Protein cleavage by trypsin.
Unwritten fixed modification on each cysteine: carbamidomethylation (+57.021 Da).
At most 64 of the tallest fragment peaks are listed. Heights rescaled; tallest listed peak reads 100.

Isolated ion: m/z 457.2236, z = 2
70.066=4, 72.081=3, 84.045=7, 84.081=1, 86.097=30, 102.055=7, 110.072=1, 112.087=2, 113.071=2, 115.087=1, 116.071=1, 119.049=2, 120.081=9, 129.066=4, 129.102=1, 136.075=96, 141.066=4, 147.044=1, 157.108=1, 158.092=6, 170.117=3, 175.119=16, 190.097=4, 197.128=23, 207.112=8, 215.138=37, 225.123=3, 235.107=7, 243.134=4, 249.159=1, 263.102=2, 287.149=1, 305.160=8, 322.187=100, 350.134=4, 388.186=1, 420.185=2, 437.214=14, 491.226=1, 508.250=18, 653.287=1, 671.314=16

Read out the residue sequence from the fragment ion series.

From precursor m/z 457.2236 and charge 2+, the neutral mass comes to 912.433 Da.

From the C-terminus, the y series, with water plus one proton (19.018) as its origin:
y1 175.119: +156.101 = R
y2 322.187: +147.068 = F
y3 437.214: +115.027 = D
y4 508.250: +71.036 = A
y5 671.314: +163.064 = Y
Mass difference, last y ion to MH+: 242.13 = a gap that could be E + L/I, or K + N

What the steps support is [gap 242.13]YADFR; they leave the rest open.

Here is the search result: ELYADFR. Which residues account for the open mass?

Gap 242.13 -> EL (242.127)
The peptide's calculated mass is 912.434 Da.

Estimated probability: 99%
Fragment matches: 84.05 = immonium E-H2O, 86.10 = immonium L/I, 102.06 = a1, 112.09 = immonium R-NH3, 120.08 = immonium F, 136.08 = immonium Y, 157.11 = y1-H2O, 158.09 = y1-NH3, 175.12 = y1, 207.11 = internal YA-CO, 215.14 = a2, 225.12 = b2-H2O, 235.11 = internal YA, 243.13 = b2, 263.10 = internal DF, 305.16 = y2-NH3, 322.19 = y2, 350.13 = internal YAD, 388.19 = b3-H2O, 420.19 = y3-NH3, 437.21 = y3, 491.23 = y4-NH3, 508.25 = y4, 671.31 = y5